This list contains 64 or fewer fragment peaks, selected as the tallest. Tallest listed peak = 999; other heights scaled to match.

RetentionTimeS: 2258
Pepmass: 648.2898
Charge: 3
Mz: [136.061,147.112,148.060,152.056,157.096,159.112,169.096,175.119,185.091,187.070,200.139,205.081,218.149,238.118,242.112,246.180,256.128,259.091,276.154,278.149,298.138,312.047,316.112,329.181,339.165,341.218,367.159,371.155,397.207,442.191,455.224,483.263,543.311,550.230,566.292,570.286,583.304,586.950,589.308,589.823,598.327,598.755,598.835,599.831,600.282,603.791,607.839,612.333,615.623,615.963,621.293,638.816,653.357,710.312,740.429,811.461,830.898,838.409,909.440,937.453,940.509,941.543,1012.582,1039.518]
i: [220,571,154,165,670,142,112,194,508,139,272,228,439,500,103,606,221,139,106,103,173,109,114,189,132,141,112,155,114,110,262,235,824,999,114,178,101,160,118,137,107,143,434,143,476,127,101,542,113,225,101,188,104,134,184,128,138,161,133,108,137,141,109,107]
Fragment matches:
- 147.112: y1
- 246.180: y2
- 543.311: y5
- 710.312: y6
- 838.409: y7
- 909.440: y8
- 455.224: y8^2
- 603.791: y11^2
- 185.091: b2
- 242.112: b3
- 371.155: b4
- 442.191: b5
- 570.286: b6
- 612.333: y6-H3PO4
- 740.429: y7-H3PO4
- 811.461: y8-H3PO4
- 940.509: y9-H3PO4
- 830.898: y16-H3PO4^2
- 157.096: a2
- 615.623: parent-H3PO4^3
- 169.096: PA internal
- 187.070: GE internal
- 200.139: AK internal
- 298.138: PAE internal
- 329.181: EAK internal
- 397.207: PAEV internal
- 615.963: parent-H3PO4^3 13C
Candidate: SPGEAKS(ph)PAEAKS(ph)PAEVK
Match confidence: 99%
Modified residues: phosphorylation on S7 and phosphorylation on S13
Error: -0.5 ppm
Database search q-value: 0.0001
Source protein: Neurofilament heavy polypeptide (Nefh, P16884)
Species: Rattus norvegicus
Precursor neutral mass: 1941.848 Da

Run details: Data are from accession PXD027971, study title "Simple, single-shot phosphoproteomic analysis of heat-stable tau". The study's record names Macaca mulatta and Rattus norvegicus. Protein digestion was performed with trypsin. Source instrument: Q Exactive.